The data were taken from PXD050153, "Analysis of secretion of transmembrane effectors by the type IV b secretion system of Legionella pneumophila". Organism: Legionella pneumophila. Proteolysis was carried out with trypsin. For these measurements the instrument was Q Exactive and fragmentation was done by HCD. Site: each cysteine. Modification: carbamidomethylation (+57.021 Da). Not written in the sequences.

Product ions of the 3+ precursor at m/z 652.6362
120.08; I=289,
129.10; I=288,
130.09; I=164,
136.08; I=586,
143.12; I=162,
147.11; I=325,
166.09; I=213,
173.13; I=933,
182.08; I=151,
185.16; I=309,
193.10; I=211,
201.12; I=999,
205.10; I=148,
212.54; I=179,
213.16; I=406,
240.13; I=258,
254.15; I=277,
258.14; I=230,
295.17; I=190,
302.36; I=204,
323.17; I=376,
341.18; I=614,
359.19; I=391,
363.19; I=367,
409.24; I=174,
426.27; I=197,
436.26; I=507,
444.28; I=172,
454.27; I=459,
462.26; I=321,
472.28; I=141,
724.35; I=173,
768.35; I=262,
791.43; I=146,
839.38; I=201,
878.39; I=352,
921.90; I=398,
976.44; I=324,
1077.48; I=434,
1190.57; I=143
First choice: LSGYDETLTHDFDVSEK (99%)
PTMs: none
Formula: C85H126N20O33
Monoisotopic mass: 1954.8796 Da
Precursor mass error: +3.7 ppm
Explained intensity: 56%
Species: Legionella pneumophila
Observed mass: 1954.887 Da
Specificity: one end was not made by the enzyme
Residues whose order the peaks leave open: D5-T7, F12-D13, S15-E16
Fragment assignments:
120.08; I=289 imm. F,
129.10; I=288 y1-H2O+,
130.09; I=164 y1-NH3+,
136.08; I=586 imm. Y,
143.12; I=162 ?,
147.11; I=325 y1+,
166.09; I=213 ?,
173.13; I=933 a2+,
182.08; I=151 ?,
185.16; I=309 ?,
193.10; I=211 ?,
201.12; I=999 b2+,
205.10; I=148 ?,
212.54; I=179 ?,
213.16; I=406 ?,
240.13; I=258 b3-H2O+,
254.15; I=277 ?,
258.14; I=230 b3+,
295.17; I=190 ?,
302.36; I=204 ?,
323.17; I=376 ?,
341.18; I=614 ?,
359.19; I=391 ?,
363.19; I=367 y3+,
409.24; I=174 ?,
426.27; I=197 ?,
436.26; I=507 ?,
444.28; I=172 ?,
454.27; I=459 ?,
462.26; I=321 y4+,
472.28; I=141 ?,
724.35; I=173 y6+,
768.35; I=262 y13++,
791.43; I=146 ?,
839.38; I=201 y7+,
878.39; I=352 y15++,
921.90; I=398 y16++,
976.44; I=324 y8+,
1077.48; I=434 y9+,
1190.57; I=143 y10+